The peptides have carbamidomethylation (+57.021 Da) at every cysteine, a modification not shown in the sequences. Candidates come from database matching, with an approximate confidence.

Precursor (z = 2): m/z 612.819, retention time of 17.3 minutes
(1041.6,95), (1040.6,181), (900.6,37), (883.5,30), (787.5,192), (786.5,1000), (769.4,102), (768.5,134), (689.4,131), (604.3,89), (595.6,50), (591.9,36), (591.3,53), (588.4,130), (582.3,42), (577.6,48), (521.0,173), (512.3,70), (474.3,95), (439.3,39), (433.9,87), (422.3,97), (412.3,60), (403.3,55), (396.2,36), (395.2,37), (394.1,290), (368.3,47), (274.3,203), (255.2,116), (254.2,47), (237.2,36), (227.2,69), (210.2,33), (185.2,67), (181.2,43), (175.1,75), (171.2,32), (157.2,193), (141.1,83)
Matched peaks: y1 175.1; y2 274.3; y3 403.3; y4 474.3; y5 588.4; y6 689.4; y7 786.5; y7^2 394.1; y8 900.6; y10 1040.6; y10^2 521.0; y11^2 577.6; b2 185.2; b5 439.3; y7-H2O 768.5; y8-NH3 883.5; b5-NH3 422.3; a2 or y1-H2O 157.2; y7 M+1 787.5; y10 M+1 1041.6
Candidate sequences:
  ALGT[Dehydrated]NPTNAEVR (confidence 90%)
Modifications: dehydration on T4; Elemental formula: C51H85N17O18; Intensity explained: 74%; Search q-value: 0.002; Species: Homo sapiens; Observed mass: 1223.623 Da; Residues the ladder does not order: G3-T4

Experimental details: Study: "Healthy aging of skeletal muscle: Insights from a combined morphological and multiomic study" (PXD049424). The sample was obtained from Homo sapiens. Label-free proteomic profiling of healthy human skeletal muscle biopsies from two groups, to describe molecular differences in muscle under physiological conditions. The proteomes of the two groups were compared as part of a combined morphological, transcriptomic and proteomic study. Cryosections lysed in SDS buffer with sonication, reduced (TCEP), alkylated (IAA), S-Trap trypsin digestion; nano-LC C18 120 min gradient, DIA acquisition on Orbitrap with iRT standards; MaxQuant library-based LFQ. The sample: material: skeletal muscle biopsy; clinical group: healthy (no neuromuscular disorder); extract: whole tissue protein lysate, tryptic digest. The protein sample was treated with trypsin for digestion. Precursors were fragmented using HCD; instrument: Orbitrap Fusion Lumos. Fragment tolerance: 0.5 m/z.